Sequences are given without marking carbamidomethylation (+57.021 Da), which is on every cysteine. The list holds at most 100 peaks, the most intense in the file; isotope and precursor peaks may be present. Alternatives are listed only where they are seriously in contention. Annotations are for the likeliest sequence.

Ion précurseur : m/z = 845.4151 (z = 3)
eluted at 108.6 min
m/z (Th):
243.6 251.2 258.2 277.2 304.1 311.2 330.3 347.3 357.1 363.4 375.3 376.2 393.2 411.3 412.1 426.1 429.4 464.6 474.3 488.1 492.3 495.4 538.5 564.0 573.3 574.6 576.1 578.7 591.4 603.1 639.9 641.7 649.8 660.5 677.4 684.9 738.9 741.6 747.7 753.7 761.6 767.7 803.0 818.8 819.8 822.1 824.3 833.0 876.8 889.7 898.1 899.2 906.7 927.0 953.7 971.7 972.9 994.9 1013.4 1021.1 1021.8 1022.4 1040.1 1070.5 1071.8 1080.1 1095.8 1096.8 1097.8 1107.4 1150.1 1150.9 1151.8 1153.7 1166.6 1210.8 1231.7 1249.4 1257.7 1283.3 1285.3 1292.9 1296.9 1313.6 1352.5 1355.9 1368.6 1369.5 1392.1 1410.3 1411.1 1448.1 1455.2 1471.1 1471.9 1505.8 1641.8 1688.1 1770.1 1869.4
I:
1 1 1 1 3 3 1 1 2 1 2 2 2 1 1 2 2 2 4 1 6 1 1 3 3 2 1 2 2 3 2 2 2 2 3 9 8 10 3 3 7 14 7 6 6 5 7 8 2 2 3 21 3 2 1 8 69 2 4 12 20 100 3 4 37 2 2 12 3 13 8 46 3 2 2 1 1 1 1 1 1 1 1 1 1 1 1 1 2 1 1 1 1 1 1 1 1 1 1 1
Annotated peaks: 684.9 -> y10++, 741.6 -> y11++, 899.2 -> y14++, 972.9 -> y15++, 1022.4 -> y16++, 1071.8 -> y17++, 738.9 -> y18+++, 1150.9 -> y19++, 767.7 -> y19+++, 393.2 -> b4, 492.3 -> b5, 591.4 -> b6, 1166.6 -> b11, 304.1 -> b3-H2O, 375.3 -> b4-H2O, 474.3 -> b5-H2O, 573.3 -> b6-H2O, 1107.4 -> y18++ or y8
Sequence: AYSAVVFDSLINFVCHTCFKR (fairly confident, 90%)
Modifications: only the fixed ones; Matched intensity: 62%; Backbone bonds with an ion: 8 of 20; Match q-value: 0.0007; Neutral mass: 2533.223 Da

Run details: Proteolysis: trypsin. MS2 resolution: low (0.5 m/z tolerance).